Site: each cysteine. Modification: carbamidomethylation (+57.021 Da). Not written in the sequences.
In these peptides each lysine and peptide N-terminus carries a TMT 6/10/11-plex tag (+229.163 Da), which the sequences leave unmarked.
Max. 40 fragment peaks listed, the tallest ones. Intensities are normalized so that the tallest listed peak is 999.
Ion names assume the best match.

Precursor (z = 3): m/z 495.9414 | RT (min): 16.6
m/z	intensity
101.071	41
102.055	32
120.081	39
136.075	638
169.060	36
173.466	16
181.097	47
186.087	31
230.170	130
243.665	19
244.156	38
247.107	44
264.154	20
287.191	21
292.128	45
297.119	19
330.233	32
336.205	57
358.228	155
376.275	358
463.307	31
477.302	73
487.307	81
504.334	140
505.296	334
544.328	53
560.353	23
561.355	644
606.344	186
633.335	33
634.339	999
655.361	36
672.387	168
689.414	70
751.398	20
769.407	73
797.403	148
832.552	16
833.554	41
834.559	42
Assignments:
* 376.275 = y1 +K
* 504.334 = y2 +Q
* 561.355 = y3 +G
* 689.414 = y4 +Q
* 287.191 = b1 +G
* 358.228 = b2 +A
* 505.296 = b3 +F
* 634.339 = b4 +E
* 797.403 = b5 +Y
* 487.307 = y2-NH3
* 244.156 = y2-NH3++
* 544.328 = y3-NH3
* 672.387 = y4-NH3
* 330.233 = a2
* 477.302 = a3
* 606.344 = a4
* 769.407 = a5
* 186.087 = internal QG
* 292.128 = internal YQ
* 101.071 = imm(Q)
* 102.055 = imm(E)
* 120.081 = imm(F)
* 136.075 = imm(Y)
* 230.170 = tag ion
Call: GAFEYQGQK
Confidence: confident, 99%
Modified residues: only the fixed ones
Formula: C62[13C]8H106N14[15N]2O19
Theoretical neutral mass: 1484.8029 Da
Backbone bonds with an ion: 8 of 8
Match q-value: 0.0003
Organism: Chaetomium thermophilum
Measured neutral mass: 1484.802 Da
Residues the ladder does not order: none

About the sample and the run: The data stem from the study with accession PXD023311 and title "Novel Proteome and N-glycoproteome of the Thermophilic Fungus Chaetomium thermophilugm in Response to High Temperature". Species: Thermochaetoides thermophila. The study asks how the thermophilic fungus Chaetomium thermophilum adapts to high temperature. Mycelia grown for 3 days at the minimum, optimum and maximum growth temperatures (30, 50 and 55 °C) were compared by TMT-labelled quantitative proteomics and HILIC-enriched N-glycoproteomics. Digest: trypsin. Which instrument and fragmentation? Q Exactive Plus and HCD.